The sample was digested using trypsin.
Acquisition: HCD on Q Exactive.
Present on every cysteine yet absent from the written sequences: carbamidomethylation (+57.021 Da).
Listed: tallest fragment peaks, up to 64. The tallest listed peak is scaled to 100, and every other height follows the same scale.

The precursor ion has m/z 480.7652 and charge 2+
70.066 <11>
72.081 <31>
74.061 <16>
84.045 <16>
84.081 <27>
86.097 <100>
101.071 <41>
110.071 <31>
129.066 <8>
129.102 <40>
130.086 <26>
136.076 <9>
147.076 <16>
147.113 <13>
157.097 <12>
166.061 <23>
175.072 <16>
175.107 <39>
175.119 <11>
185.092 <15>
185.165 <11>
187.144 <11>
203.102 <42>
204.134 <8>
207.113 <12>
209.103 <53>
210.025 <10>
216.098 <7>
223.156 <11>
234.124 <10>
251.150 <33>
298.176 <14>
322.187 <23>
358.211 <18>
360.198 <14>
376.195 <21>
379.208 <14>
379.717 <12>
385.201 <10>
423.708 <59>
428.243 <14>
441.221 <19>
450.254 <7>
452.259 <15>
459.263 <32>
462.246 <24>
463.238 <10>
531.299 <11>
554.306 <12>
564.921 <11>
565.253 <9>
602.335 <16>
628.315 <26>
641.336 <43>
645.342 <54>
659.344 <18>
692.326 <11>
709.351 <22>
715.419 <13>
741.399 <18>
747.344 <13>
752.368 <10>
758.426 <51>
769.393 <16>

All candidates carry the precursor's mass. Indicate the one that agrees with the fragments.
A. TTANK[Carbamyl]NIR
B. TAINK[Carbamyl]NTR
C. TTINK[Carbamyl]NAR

C, that is, TTINK[Carbamyl]NAR. Totals of matched b and y ions: 4 for A, 1 for B and 7 for C.

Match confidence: 90%
Peak assignments:
- 86.097: immonium L/I
- 645.342: y5
- 758.426: y6
- 203.102: b2
- 175.107: a2
- 628.315: y5-NH3
- 741.399: y6-NH3
- 74.061: a1
- 185.092: b2-H2O
- 298.176: b3-H2O
- 360.198: y3
- 379.717: y6++
- 531.299: y4
- 175.119: y1